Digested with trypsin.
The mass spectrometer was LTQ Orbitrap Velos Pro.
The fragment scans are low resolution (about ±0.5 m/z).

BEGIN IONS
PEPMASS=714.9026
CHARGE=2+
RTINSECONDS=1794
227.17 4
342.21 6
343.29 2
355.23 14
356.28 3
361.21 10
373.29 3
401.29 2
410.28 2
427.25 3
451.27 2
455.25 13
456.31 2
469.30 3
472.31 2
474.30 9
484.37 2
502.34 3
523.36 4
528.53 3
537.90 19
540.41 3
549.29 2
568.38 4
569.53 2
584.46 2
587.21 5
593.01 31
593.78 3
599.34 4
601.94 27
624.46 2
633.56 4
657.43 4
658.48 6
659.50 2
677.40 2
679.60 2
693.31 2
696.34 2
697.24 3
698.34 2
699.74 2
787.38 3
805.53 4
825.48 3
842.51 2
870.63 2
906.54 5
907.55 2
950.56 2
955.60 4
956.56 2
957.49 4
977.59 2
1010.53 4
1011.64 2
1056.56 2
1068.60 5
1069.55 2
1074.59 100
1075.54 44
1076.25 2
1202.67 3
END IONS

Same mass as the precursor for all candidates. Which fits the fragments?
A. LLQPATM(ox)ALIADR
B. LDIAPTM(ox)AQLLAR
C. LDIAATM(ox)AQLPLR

A, i.e. LLQPATM(ox)ALIADR. Compare the matched b and y ions: 18 for A, 4 for B and 4 for C.

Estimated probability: 99%
What each peak is: 1074.59 y10; 1075.54 y10 iso1; 593.01 y11-H2O²⁺; 601.94 y11²⁺; 537.90 y10²⁺; 355.23 b3; 361.21 y3; 474.30 y4; 906.54 y8; 1068.60 b10; 805.53 y7; 227.17 b2; 523.36 b5; 955.60 b9; 787.38 y7-H2O; 1202.67 y11; 356.28 b3 iso1; 825.48 b8-NH3; 1069.55 b10 iso1; 956.56 b9 iso1; 624.46 b6; 1056.56 y10-H2O; 977.59 y9; 907.55 y8 iso1; 842.51 b8